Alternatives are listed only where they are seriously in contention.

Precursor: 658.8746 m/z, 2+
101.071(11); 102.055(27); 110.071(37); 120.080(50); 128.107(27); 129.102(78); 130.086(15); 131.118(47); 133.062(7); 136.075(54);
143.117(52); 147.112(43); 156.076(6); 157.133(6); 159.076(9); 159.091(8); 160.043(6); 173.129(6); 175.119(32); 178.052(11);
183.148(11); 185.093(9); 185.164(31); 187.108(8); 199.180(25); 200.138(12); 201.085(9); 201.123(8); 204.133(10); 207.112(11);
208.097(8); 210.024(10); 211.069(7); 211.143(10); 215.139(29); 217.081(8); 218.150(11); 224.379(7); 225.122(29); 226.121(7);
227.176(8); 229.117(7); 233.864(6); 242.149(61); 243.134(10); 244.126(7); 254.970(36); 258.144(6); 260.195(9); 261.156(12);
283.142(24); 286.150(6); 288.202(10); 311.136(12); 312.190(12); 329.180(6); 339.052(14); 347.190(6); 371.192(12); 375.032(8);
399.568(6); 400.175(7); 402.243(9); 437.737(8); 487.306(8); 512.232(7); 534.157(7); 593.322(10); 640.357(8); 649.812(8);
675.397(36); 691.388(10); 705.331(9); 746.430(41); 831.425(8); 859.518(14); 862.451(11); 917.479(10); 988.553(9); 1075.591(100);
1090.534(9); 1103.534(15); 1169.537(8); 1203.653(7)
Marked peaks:
* 101.071 = imm Q
* 102.055 = imm E
* 129.102 = y1-18
* 130.086 = y1-17
* 147.112 = y1
* 225.122 = b2-17
* 242.149 = b2
* 260.195 = y2
* 329.180 = b3
* 593.322 = y11-18^2
* 675.397 = y6
* 746.430 = y7
* 859.518 = y8
* 988.553 = y9
* 1075.591 = y10
* 1203.653 = y11
Candidates, best first: {"IQSELATQSVLK": "almost certain, 99%"}
Mods: none
Formula: C57H101N15O20
Precursor mass error: -0.1 ppm
Explained intensity: 35%
Cleavages seen: 8 of 11
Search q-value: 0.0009
Neutral mass: 1315.735 Da
Stretches of unproven order: T7-V10

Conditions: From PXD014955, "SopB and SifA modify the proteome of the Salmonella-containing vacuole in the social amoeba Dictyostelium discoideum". The study covers Dictyostelium discoideum and Salmonella enterica subsp. enterica serovar Typhimurium str. 14028S. Recorded for this sample: fraction: gel slice 2. Protease: trypsin. Which instrument and fragmentation? Q Exactive and HCD.